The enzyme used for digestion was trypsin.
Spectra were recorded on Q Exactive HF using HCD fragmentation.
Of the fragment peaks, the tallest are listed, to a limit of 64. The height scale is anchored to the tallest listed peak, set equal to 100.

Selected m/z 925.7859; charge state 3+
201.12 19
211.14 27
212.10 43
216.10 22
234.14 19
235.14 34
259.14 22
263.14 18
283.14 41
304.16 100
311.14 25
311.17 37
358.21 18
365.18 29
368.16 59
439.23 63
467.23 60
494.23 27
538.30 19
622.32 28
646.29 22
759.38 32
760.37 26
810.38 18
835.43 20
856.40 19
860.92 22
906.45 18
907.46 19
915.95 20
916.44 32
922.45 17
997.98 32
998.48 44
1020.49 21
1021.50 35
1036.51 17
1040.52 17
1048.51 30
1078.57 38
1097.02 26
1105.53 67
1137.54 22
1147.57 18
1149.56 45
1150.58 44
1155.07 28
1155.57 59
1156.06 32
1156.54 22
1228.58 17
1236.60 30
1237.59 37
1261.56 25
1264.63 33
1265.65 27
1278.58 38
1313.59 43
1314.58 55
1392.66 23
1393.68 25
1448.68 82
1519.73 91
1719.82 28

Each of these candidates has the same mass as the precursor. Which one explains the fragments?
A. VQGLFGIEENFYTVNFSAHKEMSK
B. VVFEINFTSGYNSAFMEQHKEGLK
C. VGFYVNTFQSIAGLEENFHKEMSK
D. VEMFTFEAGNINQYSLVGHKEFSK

Final answer: C, VGFYVNTFQSIAGLEENFHKEMSK.

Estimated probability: 99%
Peak assignments: internal-SI 201.12; internal-NT 216.10; y2 234.14; internal-YV-CO 235.14; internal-YV 263.14; internal-FY-CO 283.14; b3 304.16; internal-FY 311.14; y3 365.18; internal-GFY 368.16; a4 439.23; b4 467.23; y4 494.23; y5 622.32; y6 759.38; y13++ 760.37; y7 906.45; y7 isotope 907.46; y16-NH3++ 915.95; y17++ 997.98; y17++ isotope 998.48; y8 1020.49; y18++ 1048.51; y19-NH3++ 1097.02; y19++ 1105.53; y20++ 1155.07; y20++ isotope 1155.57; y21++ 1236.60; y10-NH3 1261.56; y10 1278.58; y12 1448.68; y13 1519.73; y15 1719.82